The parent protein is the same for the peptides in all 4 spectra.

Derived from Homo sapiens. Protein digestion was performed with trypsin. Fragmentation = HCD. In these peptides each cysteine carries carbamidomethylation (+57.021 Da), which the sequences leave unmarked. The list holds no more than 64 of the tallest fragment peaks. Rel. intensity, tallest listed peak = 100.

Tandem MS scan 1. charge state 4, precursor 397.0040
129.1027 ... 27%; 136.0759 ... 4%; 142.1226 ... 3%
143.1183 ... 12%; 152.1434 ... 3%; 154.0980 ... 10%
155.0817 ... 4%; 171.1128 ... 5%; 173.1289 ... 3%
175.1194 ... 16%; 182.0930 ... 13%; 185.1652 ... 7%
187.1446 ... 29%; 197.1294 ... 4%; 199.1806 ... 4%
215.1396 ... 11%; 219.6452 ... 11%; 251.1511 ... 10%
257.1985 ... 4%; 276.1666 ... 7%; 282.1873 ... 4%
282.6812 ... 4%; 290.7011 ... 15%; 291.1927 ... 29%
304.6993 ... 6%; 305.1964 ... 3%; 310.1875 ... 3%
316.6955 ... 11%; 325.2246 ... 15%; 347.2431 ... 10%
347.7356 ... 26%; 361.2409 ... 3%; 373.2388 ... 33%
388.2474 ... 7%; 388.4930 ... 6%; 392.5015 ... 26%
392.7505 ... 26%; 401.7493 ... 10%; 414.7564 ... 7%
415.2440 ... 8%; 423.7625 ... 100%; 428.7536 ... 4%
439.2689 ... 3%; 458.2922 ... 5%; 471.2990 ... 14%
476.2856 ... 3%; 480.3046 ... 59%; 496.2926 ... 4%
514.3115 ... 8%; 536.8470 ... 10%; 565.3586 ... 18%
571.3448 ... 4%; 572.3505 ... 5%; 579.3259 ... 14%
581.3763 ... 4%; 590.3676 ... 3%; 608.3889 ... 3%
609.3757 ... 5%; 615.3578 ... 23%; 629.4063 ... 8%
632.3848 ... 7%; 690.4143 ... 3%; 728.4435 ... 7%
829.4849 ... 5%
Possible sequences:
#1 QAKKGLLTLTVRTR | firm
Fragment annotation:
129.1027 ... 27% = n/a; 136.0759 ... 4% = n/a; 142.1226 ... 3% = n/a
143.1183 ... 12% = int(GL-CO); 152.1434 ... 3% = n/a; 154.0980 ... 10% = n/a
155.0817 ... 4% = n/a; 171.1128 ... 5% = int(GL); 173.1289 ... 3% = n/a
175.1194 ... 16% = y1; 182.0930 ... 13% = b2-H2O; 185.1652 ... 7% = n/a
187.1446 ... 29% = int(LT-CO); 197.1294 ... 4% = int(LT-H2O); 199.1806 ... 4% = n/a
215.1396 ... 11% = int(LT); 219.6452 ... 11% = b4-H2O++; 251.1511 ... 10% = n/a
257.1985 ... 4% = int(KK); 276.1666 ... 7% = y2; 282.1873 ... 4% = n/a
282.6812 ... 4% = n/a; 290.7011 ... 15% = n/a; 291.1927 ... 29% = n/a
304.6993 ... 6% = b6-H2O++; 305.1964 ... 3% = n/a; 310.1875 ... 3% = b3-H2O
316.6955 ... 11% = y5++; 325.2246 ... 15% = n/a; 347.2431 ... 10% = n/a
347.7356 ... 26% = n/a; 361.2409 ... 3% = b7-H2O++; 373.2388 ... 33% = y6++
388.2474 ... 7% = n/a; 388.4930 ... 6% = n/a; 392.5015 ... 26% = prec-H2O++++
392.7505 ... 26% = prec-NH3++++; 401.7493 ... 10% = n/a; 414.7564 ... 7% = y7-H2O++
415.2440 ... 8% = y3-NH3; 423.7625 ... 100% = y7++; 428.7536 ... 4% = n/a
439.2689 ... 3% = b4-NH3; 458.2922 ... 5% = n/a; 471.2990 ... 14% = y8-H2O++
476.2856 ... 3% = n/a; 480.3046 ... 59% = y8++; 496.2926 ... 4% = b5-NH3
514.3115 ... 8% = y4-NH3; 536.8470 ... 10% = y9++; 565.3586 ... 18% = y10++
571.3448 ... 4% = n/a; 572.3505 ... 5% = n/a; 579.3259 ... 14% = n/a
581.3763 ... 4% = n/a; 590.3676 ... 3% = n/a; 608.3889 ... 3% = b6-H2O
609.3757 ... 5% = b6-NH3; 615.3578 ... 23% = y5-NH3; 629.4063 ... 8% = y11++
632.3848 ... 7% = y5; 690.4143 ... 3% = n/a; 728.4435 ... 7% = y6-NH3
829.4849 ... 5% = y7-NH3

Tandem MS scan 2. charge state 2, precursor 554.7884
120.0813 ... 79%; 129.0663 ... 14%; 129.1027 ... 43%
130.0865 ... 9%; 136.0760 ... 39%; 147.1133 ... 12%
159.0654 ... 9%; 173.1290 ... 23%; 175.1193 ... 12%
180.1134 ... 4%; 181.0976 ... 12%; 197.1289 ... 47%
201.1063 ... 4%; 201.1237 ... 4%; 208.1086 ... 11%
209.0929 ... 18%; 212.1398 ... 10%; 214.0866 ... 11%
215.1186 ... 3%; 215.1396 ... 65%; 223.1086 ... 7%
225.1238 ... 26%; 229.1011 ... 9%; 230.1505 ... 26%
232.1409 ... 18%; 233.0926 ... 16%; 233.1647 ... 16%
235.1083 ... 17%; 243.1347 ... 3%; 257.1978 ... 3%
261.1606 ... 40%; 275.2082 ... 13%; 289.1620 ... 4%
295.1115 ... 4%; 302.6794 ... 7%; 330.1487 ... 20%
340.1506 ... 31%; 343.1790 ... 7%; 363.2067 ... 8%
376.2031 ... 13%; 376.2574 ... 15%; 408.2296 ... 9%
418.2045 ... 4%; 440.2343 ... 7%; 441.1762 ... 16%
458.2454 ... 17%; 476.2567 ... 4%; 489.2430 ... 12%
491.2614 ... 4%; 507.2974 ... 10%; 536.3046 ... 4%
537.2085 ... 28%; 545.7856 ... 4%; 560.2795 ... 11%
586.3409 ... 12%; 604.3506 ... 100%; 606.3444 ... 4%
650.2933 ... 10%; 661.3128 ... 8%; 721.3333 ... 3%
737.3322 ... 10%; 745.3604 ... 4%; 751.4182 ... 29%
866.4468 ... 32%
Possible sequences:
#1 EIDFPMTKK | firm
Fragment annotation:
120.0813 ... 79% = immonium F; 129.0663 ... 14% = n/a; 129.1027 ... 43% = y1-H2O
130.0865 ... 9% = y1-NH3; 136.0760 ... 39% = n/a; 147.1133 ... 12% = y1
159.0654 ... 9% = n/a; 173.1290 ... 23% = n/a; 175.1193 ... 12% = n/a
180.1134 ... 4% = n/a; 181.0976 ... 12% = n/a; 197.1289 ... 47% = n/a
201.1063 ... 4% = int(PM-CO); 201.1237 ... 4% = n/a; 208.1086 ... 11% = n/a
209.0929 ... 18% = n/a; 212.1398 ... 10% = int(TK-H2O); 214.0866 ... 11% = n/a
215.1186 ... 3% = n/a; 215.1396 ... 65% = a2; 223.1086 ... 7% = n/a
225.1238 ... 26% = b2-H2O; 229.1011 ... 9% = int(PM); 230.1505 ... 26% = int(TK)
232.1409 ... 18% = n/a; 233.0926 ... 16% = n/a; 233.1647 ... 16% = n/a
235.1083 ... 17% = n/a; 243.1347 ... 3% = b2; 257.1978 ... 3% = y2-H2O
261.1606 ... 40% = n/a; 275.2082 ... 13% = y2; 289.1620 ... 4% = n/a
295.1115 ... 4% = n/a; 302.6794 ... 7% = y5++; 330.1487 ... 20% = int(PMT)
340.1506 ... 31% = b3-H2O; 343.1790 ... 7% = n/a; 363.2067 ... 8% = n/a
376.2031 ... 13% = n/a; 376.2574 ... 15% = y3; 408.2296 ... 9% = n/a
418.2045 ... 4% = n/a; 440.2343 ... 7% = n/a; 441.1762 ... 16% = n/a
458.2454 ... 17% = int(PMTK); 476.2567 ... 4% = n/a; 489.2430 ... 12% = n/a
491.2614 ... 4% = n/a; 507.2974 ... 10% = y4; 536.3046 ... 4% = n/a
537.2085 ... 28% = n/a; 545.7856 ... 4% = prec-H2O++; 560.2795 ... 11% = n/a
586.3409 ... 12% = y5-H2O; 604.3506 ... 100% = y5; 606.3444 ... 4% = n/a
650.2933 ... 10% = n/a; 661.3128 ... 8% = n/a; 721.3333 ... 3% = n/a
737.3322 ... 10% = n/a; 745.3604 ... 4% = n/a; 751.4182 ... 29% = y6
866.4468 ... 32% = y7

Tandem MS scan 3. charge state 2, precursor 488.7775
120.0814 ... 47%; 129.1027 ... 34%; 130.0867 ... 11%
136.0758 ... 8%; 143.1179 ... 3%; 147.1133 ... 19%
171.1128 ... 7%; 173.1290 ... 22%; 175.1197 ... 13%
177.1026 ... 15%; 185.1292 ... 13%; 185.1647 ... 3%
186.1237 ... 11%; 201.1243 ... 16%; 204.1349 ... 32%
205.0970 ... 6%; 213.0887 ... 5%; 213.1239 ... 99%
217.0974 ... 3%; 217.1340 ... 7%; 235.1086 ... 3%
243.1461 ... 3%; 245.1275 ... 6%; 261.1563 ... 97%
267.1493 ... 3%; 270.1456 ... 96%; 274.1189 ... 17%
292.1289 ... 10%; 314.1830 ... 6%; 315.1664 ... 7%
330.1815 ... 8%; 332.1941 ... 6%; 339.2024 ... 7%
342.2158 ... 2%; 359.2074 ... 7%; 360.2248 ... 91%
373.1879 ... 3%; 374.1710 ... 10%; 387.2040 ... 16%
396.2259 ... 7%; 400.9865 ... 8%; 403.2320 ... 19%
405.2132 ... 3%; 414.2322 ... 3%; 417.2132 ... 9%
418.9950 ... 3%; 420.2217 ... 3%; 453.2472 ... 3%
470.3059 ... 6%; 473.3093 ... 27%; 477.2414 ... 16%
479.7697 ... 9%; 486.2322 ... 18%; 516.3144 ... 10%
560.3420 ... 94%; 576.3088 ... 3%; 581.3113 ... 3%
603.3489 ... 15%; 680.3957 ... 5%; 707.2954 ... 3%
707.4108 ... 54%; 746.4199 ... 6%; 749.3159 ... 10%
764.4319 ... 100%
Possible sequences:
#1 (+42.01)-GLGFSIVGGK | firm
Fragment annotation:
120.0814 ... 47% = immonium F; 129.1027 ... 34% = y1-H2O; 130.0867 ... 11% = y1-NH3
136.0758 ... 8% = n/a; 143.1179 ... 3% = int(LG-CO); 147.1133 ... 19% = y1
171.1128 ... 7% = int(LG); 173.1290 ... 22% = int(SI-CO); 175.1197 ... 13% = n/a
177.1026 ... 15% = int(GF-CO); 185.1292 ... 13% = a2; 185.1647 ... 3% = n/a
186.1237 ... 11% = y2-H2O; 201.1243 ... 16% = int(SI); 204.1349 ... 32% = y2
205.0970 ... 6% = int(GF); 213.0887 ... 5% = n/a; 213.1239 ... 99% = b2
217.0974 ... 3% = int(FS-H2O); 217.1340 ... 7% = n/a; 235.1086 ... 3% = int(FS)
243.1461 ... 3% = y3-H2O; 245.1275 ... 6% = n/a; 261.1563 ... 97% = y3
267.1493 ... 3% = n/a; 270.1456 ... 96% = b3; 274.1189 ... 17% = int(GFS-H2O)
292.1289 ... 10% = int(GFS); 314.1830 ... 6% = n/a; 315.1664 ... 7% = n/a
330.1815 ... 8% = n/a; 332.1941 ... 6% = n/a; 339.2024 ... 7% = n/a
342.2158 ... 2% = y4-H2O; 359.2074 ... 7% = n/a; 360.2248 ... 91% = y4
373.1879 ... 3% = n/a; 374.1710 ... 10% = n/a; 387.2040 ... 16% = n/a
396.2259 ... 7% = n/a; 400.9865 ... 8% = n/a; 403.2320 ... 19% = n/a
405.2132 ... 3% = int(LGFS); 414.2322 ... 3% = n/a; 417.2132 ... 9% = b4
418.9950 ... 3% = n/a; 420.2217 ... 3% = n/a; 453.2472 ... 3% = n/a
470.3059 ... 6% = n/a; 473.3093 ... 27% = y5; 477.2414 ... 16% = n/a
479.7697 ... 9% = prec-H2O++; 486.2322 ... 18% = b5-H2O; 516.3144 ... 10% = n/a
560.3420 ... 94% = y6; 576.3088 ... 3% = n/a; 581.3113 ... 3% = n/a
603.3489 ... 15% = n/a; 680.3957 ... 5% = n/a; 707.2954 ... 3% = n/a
707.4108 ... 54% = y7; 746.4199 ... 6% = y8-H2O; 749.3159 ... 10% = n/a
764.4319 ... 100% = y8
Probably mixed in: YPDPFEISLAQGK (3+), giving y3 332.1941, y4 403.2320, y5 516.3144, y6 603.3489, b6 749.3159

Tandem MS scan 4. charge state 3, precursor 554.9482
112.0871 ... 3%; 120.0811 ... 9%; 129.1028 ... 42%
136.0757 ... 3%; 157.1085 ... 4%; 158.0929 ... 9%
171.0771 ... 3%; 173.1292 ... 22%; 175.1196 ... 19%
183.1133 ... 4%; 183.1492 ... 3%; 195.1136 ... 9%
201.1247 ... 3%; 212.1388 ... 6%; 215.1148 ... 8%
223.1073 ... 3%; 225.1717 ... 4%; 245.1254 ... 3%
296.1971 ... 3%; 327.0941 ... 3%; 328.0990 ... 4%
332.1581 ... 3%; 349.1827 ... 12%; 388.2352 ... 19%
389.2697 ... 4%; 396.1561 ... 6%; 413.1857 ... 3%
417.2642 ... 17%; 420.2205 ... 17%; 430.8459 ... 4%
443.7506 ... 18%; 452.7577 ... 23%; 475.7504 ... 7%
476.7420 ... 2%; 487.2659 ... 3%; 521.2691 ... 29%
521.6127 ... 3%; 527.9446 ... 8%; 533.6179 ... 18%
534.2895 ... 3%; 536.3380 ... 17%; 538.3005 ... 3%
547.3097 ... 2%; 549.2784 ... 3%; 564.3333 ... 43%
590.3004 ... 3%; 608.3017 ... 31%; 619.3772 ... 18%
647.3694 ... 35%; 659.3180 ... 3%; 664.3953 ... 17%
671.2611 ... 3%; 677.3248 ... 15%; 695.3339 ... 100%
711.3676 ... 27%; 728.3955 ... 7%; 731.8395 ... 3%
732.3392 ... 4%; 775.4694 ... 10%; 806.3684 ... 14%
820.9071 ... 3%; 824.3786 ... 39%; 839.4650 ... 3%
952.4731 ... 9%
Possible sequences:
#1 RIFFM(+15.99)KESSTASSR | firm
Fragment annotation:
112.0871 ... 3% = immonium R-NH3; 120.0811 ... 9% = immonium F; 129.1028 ... 42% = n/a
136.0757 ... 3% = n/a; 157.1085 ... 4% = y1-H2O; 158.0929 ... 9% = y1-NH3
171.0771 ... 3% = n/a; 173.1292 ... 22% = n/a; 175.1196 ... 19% = y1
183.1133 ... 4% = n/a; 183.1492 ... 3% = n/a; 195.1136 ... 9% = n/a
201.1247 ... 3% = n/a; 212.1388 ... 6% = n/a; 215.1148 ... 8% = n/a
223.1073 ... 3% = n/a; 225.1717 ... 4% = n/a; 245.1254 ... 3% = y2-NH3
296.1971 ... 3% = n/a; 327.0941 ... 3% = n/a; 328.0990 ... 4% = n/a
332.1581 ... 3% = y3-NH3; 349.1827 ... 12% = y3; 388.2352 ... 19% = n/a
389.2697 ... 4% = a3; 396.1561 ... 6% = n/a; 413.1857 ... 3% = n/a
417.2642 ... 17% = b3; 420.2205 ... 17% = y4; 430.8459 ... 4% = n/a
443.7506 ... 18% = n/a; 452.7577 ... 23% = n/a; 475.7504 ... 7% = b7-H2O++
476.7420 ... 2% = y9++; 487.2659 ... 3% = n/a; 521.2691 ... 29% = y5
521.6127 ... 3% = n/a; 527.9446 ... 8% = n/a; 533.6179 ... 18% = prec-CH4SO+++
534.2895 ... 3% = n/a; 536.3380 ... 17% = a4; 538.3005 ... 3% = n/a
547.3097 ... 2% = b4-NH3; 549.2784 ... 3% = prec-NH3+++; 564.3333 ... 43% = b4
590.3004 ... 3% = n/a; 608.3017 ... 31% = y6; 619.3772 ... 18% = n/a
647.3694 ... 35% = b5-CH4SO; 659.3180 ... 3% = n/a; 664.3953 ... 17% = n/a
671.2611 ... 3% = n/a; 677.3248 ... 15% = y7-H2O; 695.3339 ... 100% = y7
711.3676 ... 27% = b5; 728.3955 ... 7% = n/a; 731.8395 ... 3% = n/a
732.3392 ... 4% = n/a; 775.4694 ... 10% = b6-CH4SO; 806.3684 ... 14% = y8-H2O
820.9071 ... 3% = n/a; 824.3786 ... 39% = y8; 839.4650 ... 3% = b6
952.4731 ... 9% = y9

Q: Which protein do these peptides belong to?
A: Pro-interleukin-16 (IL16, Q14005).

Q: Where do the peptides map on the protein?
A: RIFFMKESSTASSR (99-112), EIDFPMTKK (149-157), GLGFSIVGGK (226-235), QAKKGLLTLTVRTR (289-302).

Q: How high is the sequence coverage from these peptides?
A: Residue count: 47 covered of 1332 total (4%).